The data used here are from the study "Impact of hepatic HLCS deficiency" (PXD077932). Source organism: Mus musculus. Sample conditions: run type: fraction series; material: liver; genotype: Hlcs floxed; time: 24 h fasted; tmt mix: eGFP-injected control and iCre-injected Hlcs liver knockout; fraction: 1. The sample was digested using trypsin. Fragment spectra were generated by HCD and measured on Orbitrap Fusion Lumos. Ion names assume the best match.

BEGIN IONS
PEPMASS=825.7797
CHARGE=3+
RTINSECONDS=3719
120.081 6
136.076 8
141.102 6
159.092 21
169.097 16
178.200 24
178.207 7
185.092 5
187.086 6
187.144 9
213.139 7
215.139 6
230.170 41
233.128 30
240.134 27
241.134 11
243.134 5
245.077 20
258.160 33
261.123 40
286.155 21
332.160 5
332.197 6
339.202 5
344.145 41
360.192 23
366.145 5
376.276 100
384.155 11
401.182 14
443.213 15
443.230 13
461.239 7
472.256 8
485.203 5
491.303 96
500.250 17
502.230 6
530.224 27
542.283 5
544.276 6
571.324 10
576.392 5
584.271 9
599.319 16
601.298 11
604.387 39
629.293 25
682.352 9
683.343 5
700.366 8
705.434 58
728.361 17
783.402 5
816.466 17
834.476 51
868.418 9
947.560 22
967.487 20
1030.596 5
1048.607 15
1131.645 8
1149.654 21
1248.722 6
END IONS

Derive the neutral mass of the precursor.
Evaluating 3 × (m/z − 1.00728) gives 2474.317 Da.

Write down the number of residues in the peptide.
A total of 20 residues.

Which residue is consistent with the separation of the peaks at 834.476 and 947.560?
It works out to 113.084, which fits leucine or isoleucine (L/I) (residue mass 113.084).

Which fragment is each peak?
imm. Y = 136.076 | int PA-CO = 141.102 | imm. W = 159.092 | int PA = 169.097 | int TL-CO = 187.144 | int TL = 215.139 | tag ion = 230.170 | int PY-CO = 233.128 | int PAA = 240.134 | int LE = 243.134 | int DE = 245.077 | a2 = 258.160 | int PY = 261.123 | b2 = 286.155 | int APY = 332.160 | int VPAA = 339.202 | int VDE = 344.145 | int PYV = 360.192 | y1 = 376.276 | b3 = 401.182 | int VDEV = 443.213 | int PYVT = 461.239 | y2 = 491.303 | int PAAPY = 500.250 | a4 = 502.230 | b4 = 530.224 | int PAAPYV = 599.319 | a5 = 601.298 | y3 = 604.387 | b5 = 629.293 | a6 = 700.366 | y4 = 705.434 | b6 = 728.361 | y5-H2O = 816.466 | y5 = 834.476 | y6 = 947.560 | b9 = 967.487 | y7-H2O = 1030.596 | y7 = 1048.607 | y8-H2O = 1131.645 | y8 = 1149.654 | y9 = 1248.722

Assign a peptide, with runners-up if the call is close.
WVDEVVPAAPYVTTLETLDK[+229.1629]
How sure: near certain, 99%
Alternatives: n/a

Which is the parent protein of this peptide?
Ethanolamine-phosphate cytidylyltransferase (Pcyt2, Q922E4), residues 85 to 104 (not unique: other genes encoding it, 1).

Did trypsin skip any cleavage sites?
Zero.

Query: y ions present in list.
y1, y2, y3, y4, y5, y6, y7, y8 and y9.

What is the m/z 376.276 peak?
The m/z 376.276 peak is y1, meaning the last residue (K), charge 1+.